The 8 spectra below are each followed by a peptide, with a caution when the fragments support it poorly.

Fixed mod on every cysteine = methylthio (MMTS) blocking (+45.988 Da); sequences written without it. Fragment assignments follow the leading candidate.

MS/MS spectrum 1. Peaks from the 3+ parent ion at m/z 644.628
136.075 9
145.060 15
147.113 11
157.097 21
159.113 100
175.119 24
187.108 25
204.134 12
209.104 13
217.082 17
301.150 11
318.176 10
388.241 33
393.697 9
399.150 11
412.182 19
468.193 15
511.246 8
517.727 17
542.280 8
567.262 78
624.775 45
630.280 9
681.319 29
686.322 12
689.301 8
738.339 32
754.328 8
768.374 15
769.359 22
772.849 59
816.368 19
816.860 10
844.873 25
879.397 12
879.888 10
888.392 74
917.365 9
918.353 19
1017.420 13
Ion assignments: none
Top hit: unknown

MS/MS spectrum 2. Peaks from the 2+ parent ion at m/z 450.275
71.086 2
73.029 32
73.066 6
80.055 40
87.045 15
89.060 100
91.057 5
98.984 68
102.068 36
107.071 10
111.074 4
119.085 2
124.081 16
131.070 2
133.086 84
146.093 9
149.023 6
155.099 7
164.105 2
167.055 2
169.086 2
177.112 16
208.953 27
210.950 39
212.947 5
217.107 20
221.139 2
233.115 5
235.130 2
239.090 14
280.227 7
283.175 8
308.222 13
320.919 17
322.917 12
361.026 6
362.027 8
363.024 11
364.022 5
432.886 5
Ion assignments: none
Top hit: no peptide assigned

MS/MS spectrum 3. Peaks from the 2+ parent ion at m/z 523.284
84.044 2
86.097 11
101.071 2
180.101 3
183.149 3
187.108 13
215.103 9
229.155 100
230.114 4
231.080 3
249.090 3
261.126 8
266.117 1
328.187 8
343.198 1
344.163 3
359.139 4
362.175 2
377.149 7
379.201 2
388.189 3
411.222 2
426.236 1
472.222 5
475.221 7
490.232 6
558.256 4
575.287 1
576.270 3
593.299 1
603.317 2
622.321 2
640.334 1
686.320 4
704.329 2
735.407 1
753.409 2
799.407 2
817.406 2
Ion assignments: none
Top hit: none found

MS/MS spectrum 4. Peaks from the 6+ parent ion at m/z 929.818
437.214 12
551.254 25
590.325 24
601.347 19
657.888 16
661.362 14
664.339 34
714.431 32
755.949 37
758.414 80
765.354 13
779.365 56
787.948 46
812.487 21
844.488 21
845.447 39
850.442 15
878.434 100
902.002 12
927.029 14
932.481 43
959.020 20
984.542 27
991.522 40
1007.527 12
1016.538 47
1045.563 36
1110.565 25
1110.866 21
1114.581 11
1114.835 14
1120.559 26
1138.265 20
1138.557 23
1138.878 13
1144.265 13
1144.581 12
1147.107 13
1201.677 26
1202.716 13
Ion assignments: none
Top hit: unidentified

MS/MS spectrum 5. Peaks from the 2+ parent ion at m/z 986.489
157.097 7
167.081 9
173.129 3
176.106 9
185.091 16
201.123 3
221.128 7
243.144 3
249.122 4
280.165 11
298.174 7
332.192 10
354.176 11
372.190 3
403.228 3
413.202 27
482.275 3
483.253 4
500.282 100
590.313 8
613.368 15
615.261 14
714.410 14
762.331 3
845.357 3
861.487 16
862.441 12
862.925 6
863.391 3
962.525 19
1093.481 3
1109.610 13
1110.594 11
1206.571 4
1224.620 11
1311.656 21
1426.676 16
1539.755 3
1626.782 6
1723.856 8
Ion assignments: none
Top hit: none found

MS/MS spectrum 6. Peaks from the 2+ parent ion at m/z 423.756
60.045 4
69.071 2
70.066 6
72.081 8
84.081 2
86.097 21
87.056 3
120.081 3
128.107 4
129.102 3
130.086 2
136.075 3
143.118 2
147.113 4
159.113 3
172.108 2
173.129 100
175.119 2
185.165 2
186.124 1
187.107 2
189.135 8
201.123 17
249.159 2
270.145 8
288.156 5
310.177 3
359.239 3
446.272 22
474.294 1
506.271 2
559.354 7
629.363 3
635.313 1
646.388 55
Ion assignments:
| m/z | ion |
|---|---|
| 173.129 | a2 |
| 646.388 | y6 |
| 446.272 | y4 |
| 86.097 | imm(L/I) |
| 201.123 | b2 |
| 270.145 | b3-H2O |
| 559.354 | y5 |
| 288.156 | b3 |
| 60.045 | a1 |
| 629.363 | y6-NH3 |
| 175.119 | y1 |
Top hit: SLSLLASR
P(correct): 0.70

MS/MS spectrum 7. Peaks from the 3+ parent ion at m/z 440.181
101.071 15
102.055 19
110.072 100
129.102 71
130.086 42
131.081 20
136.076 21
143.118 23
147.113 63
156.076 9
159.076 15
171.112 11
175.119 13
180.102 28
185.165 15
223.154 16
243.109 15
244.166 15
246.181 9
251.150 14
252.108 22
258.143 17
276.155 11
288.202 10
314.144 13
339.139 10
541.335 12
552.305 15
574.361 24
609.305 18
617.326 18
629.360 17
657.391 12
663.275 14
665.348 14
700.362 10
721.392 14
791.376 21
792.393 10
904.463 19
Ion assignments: none
Top hit: unidentified

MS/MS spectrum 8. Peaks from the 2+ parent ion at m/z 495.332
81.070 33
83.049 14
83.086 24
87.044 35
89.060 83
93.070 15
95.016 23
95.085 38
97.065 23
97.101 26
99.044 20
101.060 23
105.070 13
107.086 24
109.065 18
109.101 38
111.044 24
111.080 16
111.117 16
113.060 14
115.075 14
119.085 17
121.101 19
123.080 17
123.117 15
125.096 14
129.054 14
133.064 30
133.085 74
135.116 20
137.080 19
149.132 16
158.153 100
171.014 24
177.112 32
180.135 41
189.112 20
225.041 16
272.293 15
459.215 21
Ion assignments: none
Top hit: unassigned

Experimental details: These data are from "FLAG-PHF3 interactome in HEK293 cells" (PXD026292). The sample under study is from Homo sapiens. Digestion of the proteins employed trypsin. Peptides were fragmented with HCD and the spectra were recorded on Q Exactive.